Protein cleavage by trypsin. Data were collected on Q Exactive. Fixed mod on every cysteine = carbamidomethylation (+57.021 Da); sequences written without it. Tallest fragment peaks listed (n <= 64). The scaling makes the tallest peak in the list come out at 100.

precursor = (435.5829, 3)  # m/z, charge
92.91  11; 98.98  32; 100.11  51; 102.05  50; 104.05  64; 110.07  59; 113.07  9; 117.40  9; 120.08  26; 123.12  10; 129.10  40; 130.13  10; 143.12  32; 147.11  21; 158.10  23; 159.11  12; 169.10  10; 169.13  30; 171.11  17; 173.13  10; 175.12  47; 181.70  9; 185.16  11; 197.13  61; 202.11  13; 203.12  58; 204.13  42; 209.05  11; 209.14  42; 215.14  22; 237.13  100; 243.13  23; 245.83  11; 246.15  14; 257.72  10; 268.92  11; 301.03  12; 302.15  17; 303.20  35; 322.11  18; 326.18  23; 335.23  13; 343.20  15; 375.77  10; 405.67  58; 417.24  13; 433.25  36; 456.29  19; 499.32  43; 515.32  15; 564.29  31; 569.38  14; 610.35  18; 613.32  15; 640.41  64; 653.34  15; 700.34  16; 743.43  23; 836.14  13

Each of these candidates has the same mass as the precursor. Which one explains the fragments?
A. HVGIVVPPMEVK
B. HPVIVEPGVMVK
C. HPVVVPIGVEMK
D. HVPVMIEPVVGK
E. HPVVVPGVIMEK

The answer is HVPVMIEPVVGK, option D. Compare the matched b and y ions: 2 for A, 1 for B, 2 for C, 7 for D and 2 for E.

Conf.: near certain
Peak annotations:
mz,ion
147.11,y1
204.13,y2
303.20,y3
499.32,y5
237.13,b2
433.25,b4
564.29,b5
129.10,y1-H2O
610.35,y6-H2O
209.14,a2
102.05,imm E
104.05,imm M
110.07,imm H